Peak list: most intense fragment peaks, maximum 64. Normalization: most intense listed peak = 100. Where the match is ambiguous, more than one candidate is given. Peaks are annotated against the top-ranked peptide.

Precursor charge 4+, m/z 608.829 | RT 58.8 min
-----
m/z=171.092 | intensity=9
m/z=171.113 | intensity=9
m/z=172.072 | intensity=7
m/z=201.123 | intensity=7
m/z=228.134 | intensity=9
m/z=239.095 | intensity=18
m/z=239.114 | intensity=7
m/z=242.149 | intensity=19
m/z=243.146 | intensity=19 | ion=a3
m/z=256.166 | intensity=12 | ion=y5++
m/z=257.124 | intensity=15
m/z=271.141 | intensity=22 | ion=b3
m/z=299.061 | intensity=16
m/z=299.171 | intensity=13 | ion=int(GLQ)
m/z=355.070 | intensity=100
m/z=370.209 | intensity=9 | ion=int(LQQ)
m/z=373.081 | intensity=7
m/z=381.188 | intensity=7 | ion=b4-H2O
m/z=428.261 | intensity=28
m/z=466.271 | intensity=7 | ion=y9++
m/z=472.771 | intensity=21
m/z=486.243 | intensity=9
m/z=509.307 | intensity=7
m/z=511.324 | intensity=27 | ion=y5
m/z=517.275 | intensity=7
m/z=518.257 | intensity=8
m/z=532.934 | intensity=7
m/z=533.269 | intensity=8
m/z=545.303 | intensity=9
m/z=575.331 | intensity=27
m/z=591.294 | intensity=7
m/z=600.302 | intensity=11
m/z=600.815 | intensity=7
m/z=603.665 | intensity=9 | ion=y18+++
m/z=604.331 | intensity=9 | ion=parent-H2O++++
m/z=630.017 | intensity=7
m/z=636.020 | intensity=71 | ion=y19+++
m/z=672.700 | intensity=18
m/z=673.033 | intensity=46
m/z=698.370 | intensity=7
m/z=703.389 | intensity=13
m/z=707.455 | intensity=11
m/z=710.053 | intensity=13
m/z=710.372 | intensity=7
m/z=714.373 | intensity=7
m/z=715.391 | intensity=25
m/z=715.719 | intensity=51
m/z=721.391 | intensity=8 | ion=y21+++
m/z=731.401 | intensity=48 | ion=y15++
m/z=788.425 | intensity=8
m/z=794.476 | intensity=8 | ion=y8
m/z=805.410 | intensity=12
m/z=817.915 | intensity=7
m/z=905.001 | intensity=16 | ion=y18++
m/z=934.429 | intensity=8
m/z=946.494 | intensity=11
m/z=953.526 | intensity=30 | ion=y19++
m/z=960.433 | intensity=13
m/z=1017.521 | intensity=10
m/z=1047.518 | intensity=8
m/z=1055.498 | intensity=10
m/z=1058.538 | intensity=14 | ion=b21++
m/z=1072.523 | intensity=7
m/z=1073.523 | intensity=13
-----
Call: [+43.0058]-GGLQQPPHLPAGPHAHSPVPPGIK (0.90)
PTMs: carbamylation on the N-terminus; Theoretical neutral mass: 2431.2873 Da; Explained intensity: 32%; Cleavages seen: 8 of 23; Protein: RNA-binding protein 33 (RBM33, Q96EV2); Location: 1029-1052; Organism: Homo sapiens; Precursor neutral mass: 2431.287 Da; Residues whose order the peaks leave open: G1-L3, P7-L9, P10-A15, S17-V19, G22-K24

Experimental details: Sample source (organism): Homo sapiens. The sample: strain: U2OS; treatment: hydroxyurea; time: 2 h; extract: His10-SUMO-2 conjugate purification (denaturing). Cleaved with trypsin. Fragmented using HCD.